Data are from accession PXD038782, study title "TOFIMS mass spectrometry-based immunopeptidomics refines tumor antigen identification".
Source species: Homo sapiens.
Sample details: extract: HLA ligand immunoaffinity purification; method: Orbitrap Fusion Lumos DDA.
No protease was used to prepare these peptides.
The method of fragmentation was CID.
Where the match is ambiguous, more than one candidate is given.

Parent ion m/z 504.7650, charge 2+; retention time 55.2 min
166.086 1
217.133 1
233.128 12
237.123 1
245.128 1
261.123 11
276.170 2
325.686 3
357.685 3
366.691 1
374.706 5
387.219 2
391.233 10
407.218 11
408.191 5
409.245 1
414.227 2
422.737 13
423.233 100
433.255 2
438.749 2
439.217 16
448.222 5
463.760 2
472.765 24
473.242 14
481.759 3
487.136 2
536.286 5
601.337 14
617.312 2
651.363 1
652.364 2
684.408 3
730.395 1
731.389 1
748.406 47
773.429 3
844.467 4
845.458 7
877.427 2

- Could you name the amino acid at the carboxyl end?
  Leucine or isoleucine [L/I].

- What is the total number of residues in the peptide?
  Peptide length = 8 residues.

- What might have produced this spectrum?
  YPFKPPM[Oxidation]I
Conf.: 99%
Also possible: nothing close

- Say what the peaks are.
  y7++ (423.233), y6 (748.406), parent-CH4SO++ (472.765), b7++ (439.217), y4 (473.242), y5 (601.337), a2 (233.128), b2 (261.123), y7-CH4SO++ (391.233), y7 (845.458), b3 (408.191), b4 (536.286), y6++ (374.706), y6-CH4SO (684.408), b7 (877.427), FK internal (276.170), y4-CH4SO (409.245), PF internal (245.128), b6 (730.395), PF-CO internal (217.133)